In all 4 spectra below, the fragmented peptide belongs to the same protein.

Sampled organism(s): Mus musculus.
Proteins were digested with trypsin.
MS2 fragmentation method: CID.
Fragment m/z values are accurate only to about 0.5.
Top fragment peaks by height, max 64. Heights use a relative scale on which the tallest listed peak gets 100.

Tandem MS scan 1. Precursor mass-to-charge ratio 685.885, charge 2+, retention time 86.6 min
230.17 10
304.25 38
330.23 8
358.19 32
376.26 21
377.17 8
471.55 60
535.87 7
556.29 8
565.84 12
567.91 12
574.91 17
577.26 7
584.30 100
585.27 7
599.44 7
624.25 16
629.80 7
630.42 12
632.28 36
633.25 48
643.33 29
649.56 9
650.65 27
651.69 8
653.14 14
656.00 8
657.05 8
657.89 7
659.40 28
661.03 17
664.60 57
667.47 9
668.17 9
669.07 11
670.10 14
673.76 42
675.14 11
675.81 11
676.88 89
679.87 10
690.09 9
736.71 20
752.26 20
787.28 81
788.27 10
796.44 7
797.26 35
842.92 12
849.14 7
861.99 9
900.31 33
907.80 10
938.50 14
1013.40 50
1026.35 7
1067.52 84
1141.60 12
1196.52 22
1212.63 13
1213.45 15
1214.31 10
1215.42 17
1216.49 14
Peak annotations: y2 at 304.25, y5 at 690.09, y6 at 787.28, y7 at 900.31, y8 at 1013.40, b1 at 358.19, b3 at 584.30, b5 at 752.26, b6 at 938.50, b7 at 1067.52, b8 at 1196.52, a1 at 330.23, a3 at 556.29, precursor-18^2 at 676.88, b3+i at 585.27, y6+i at 788.27
Peptide: (+229.16)-QLLPAWEER
Posterior probability: 99%
Other contenders: none found

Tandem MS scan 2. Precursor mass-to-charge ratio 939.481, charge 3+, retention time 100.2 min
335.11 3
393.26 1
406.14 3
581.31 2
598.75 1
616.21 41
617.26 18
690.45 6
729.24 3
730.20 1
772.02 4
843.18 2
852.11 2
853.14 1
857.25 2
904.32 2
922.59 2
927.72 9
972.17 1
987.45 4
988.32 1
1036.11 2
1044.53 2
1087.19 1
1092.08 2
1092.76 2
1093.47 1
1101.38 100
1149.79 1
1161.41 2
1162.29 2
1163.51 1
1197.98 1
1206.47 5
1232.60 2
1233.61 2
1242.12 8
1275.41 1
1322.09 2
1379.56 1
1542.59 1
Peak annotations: y2 at 335.11, y3 at 406.14, y5 at 616.21, y6 at 729.24, b10^2 at 690.45, b11^2 at 772.02, b15^2 at 987.45, b17^2 at 1101.38, b19^2 at 1206.47, b20^2 at 1242.12, b21^2 at 1322.09, y5+i at 617.26, y6+i at 730.20
Peptide: (+229.16)-YPYQAPLVAFYSTNENLPLAC(+57.02)R
Posterior probability: 99%
Other contenders: none found

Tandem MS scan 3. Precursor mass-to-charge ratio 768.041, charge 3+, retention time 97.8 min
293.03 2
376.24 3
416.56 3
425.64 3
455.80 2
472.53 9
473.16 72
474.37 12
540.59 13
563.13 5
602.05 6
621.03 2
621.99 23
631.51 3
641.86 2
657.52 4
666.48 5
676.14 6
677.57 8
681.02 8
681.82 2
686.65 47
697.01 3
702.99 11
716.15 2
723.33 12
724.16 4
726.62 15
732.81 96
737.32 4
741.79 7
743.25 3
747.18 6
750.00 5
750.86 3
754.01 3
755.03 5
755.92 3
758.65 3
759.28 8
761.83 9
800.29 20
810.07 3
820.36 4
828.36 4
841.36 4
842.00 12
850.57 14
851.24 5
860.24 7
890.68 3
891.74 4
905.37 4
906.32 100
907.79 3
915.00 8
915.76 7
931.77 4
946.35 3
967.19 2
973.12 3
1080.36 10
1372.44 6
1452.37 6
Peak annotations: y1 at 376.24, y2 at 473.16, y4 at 702.99, y5^2 at 425.64, y9^2 at 686.65, b4 at 759.28, b10 at 1452.37, b10^2 at 726.62, b11^2 at 800.29, b12-18^2 at 842.00, b13-18^2 at 906.32, y5 or b12^2 at 850.57, precursor-18^3 at 761.83
Peptide: (+229.16)-IWDDGDDFC(+57.02)VFTEPK(+229.16)
Posterior probability: 99%
Other contenders: none found

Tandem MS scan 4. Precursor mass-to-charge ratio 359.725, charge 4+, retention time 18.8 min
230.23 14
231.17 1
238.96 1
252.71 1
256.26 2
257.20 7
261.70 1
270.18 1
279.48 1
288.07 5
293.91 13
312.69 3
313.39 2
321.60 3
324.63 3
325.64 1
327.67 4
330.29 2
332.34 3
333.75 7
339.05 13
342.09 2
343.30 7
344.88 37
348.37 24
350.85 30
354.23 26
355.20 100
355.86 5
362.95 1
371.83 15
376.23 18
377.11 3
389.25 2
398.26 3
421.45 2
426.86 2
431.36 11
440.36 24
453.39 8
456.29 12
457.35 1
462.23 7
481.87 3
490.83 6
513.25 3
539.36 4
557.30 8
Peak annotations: y1 at 376.23, y2 at 513.25, y4^2 at 371.83, y5^2 at 440.36, y5^3 at 293.91, y6^2 at 490.83, b1 at 343.30, b2 at 456.29, b3 at 557.30, b5^2 at 398.26, y5-18^2 at 431.36, precursor-18^4 at 355.20, y1+i at 377.11, b2+i at 457.35
Peptide: (+229.16)-LLTHTQHK(+229.16)
Posterior probability: 99%
Other contenders: none found

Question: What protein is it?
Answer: Putative ATP-dependent RNA helicase DHX57 (Dhx57, Q6P5D3).

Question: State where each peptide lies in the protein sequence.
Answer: IWDDGDDFCVFTEPK (58-72), YPYQAPLVAFYSTNENLPLACR (365-386), LLTHTQHK (424-431), QLLPAWEER (543-551).

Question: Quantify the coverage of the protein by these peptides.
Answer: 4% of the sequence (54 out of 1388 residues).